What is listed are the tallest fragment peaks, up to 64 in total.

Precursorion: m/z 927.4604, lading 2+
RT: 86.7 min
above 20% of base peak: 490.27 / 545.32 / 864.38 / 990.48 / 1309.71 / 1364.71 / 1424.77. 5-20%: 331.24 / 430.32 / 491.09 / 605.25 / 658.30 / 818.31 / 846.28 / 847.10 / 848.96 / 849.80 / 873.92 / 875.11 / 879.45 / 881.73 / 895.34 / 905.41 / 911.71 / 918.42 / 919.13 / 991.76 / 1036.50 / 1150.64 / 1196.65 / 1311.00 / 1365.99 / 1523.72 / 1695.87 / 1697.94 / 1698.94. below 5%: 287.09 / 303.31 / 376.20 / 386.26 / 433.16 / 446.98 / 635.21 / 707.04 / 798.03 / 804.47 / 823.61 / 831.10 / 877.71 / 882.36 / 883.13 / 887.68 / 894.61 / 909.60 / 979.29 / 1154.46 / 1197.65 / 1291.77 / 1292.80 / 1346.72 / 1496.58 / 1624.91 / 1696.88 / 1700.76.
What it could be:
- (+229.16)-TVDLC(+57.02)GDC(+57.02)VDGGK(+229.16) | secure
Modifications: a TMT 6/10/11-plex tag on the N-terminus, carbamidomethylation on C5, carbamidomethylation on C8 and a TMT 6/10/11-plex tag on K13 | Precursor error: -0.1 ppm | Bond coverage: 12 of 12 | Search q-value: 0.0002 | Protein's organism: Paratrimastix pyriformis | Precursor neutral mass: 1852.906 Da | Residues whose order the peaks leave open: none
Fragment assignments: 1364.71 [b10] | 545.32 [b3] | 490.27 [y3] | 864.38 [y6] | 1309.71 [y10] | 990.48 [b7] | 1424.77 [y11] | 1036.50 [y8] | 918.42 [precursor-H2O^2] | 1196.65 [y9] | 818.31 [b5] | 658.30 [b4] | 605.25 [y4] | 331.24 [b1] | 430.32 [b2] | 1150.64 [b8] | 1523.72 [y12] | 491.09 [y3 M+1] | 1291.77 [y10-H2O] | 1346.72 [b10-H2O] | 303.31 [a1] | 376.20 [y1] | 979.29 [y7] | 1197.65 [y9 M+1] | 433.16 [y2] | 1292.80 [y10-H2O M+1]

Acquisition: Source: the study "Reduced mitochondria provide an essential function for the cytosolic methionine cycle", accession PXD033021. The biological source of the sample is Paratrimastix pyriformis. Sample details: material: cells; tmt channels: differential centrifugation subcellular fractions (LOPIT). Digested with trypsin. Tandem mass spectra were obtained on Orbitrap Fusion by means of CID fragmentation. MS2 resolution: low (0.5 m/z tolerance).